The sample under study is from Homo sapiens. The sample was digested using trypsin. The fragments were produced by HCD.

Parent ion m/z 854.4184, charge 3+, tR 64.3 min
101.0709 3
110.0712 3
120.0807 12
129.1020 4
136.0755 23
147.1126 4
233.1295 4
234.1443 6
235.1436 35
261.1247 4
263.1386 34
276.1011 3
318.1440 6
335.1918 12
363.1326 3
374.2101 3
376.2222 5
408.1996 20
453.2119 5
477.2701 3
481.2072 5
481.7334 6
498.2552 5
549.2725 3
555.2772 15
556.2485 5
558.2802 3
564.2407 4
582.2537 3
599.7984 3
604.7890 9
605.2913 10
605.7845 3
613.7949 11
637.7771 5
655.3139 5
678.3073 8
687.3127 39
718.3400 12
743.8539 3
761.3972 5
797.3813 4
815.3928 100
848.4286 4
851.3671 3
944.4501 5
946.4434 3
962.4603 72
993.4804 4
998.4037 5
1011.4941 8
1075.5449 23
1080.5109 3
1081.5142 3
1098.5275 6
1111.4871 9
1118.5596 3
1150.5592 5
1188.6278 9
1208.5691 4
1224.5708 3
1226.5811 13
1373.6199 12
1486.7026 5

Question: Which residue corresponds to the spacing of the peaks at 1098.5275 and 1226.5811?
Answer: The residue mass of glutamine (Q) is 128.0586, which matches the gap of 128.0536.

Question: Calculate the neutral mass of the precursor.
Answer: M = (m/z − 1.00728) × 3 = 2560.233 Da.

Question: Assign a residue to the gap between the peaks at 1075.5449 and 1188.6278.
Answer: A difference of 113.0829 is observed; it matches leucine or isoleucine (L/I), residue mass 113.0841.

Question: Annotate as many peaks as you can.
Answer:
  147.11 y1+
  234.14 y2+
  335.19 y3+
  498.26 y4+
  555.28 y5+
  718.34 y6+
  815.39 y7+
  408.20 y7++
  962.46 y8+
  481.73 y8++
  1075.54 y9+
  1188.63 y10+
  263.14 b2+
  376.22 b3+
  477.27 b4+
  761.40 b6+
  848.43 b7+
  1011.49 b8+
  1098.53 b9+
  1226.58 b10+
  613.79 b10++
  1373.62 b11+
  687.31 b11++
  1486.70 b12+
  743.85 b12++
  129.10 y1-H2O+
  797.38 y7-H2O+
  944.45 y8-H2O+
  993.48 b8-H2O+
  1080.51 b9-H2O+
  1208.57 b10-H2O+
  604.79 b10-H2O++
  678.31 b11-H2O++
  235.14 a2+
  233.13 M[Oxidation]L-CO internal
  261.12 M[Oxidation]L internal
  276.10 QM[Oxidation] internal
  318.14 PYG internal
  363.13 SQM[Oxidation] internal
  374.21 M[Oxidation]LL internal
  481.21 PYGY internal
  582.25 PYGYT internal
  101.07 Imm-Q
  110.07 Imm-H
  120.08 Imm-F
  136.08 Imm-Y
  605.29 b10-H2O++ isotope
  1081.51 b9-H2O+ isotope

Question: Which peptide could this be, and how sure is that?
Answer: VYITFHSYSQM[Oxidation]LLFPYGYTSK [0.99]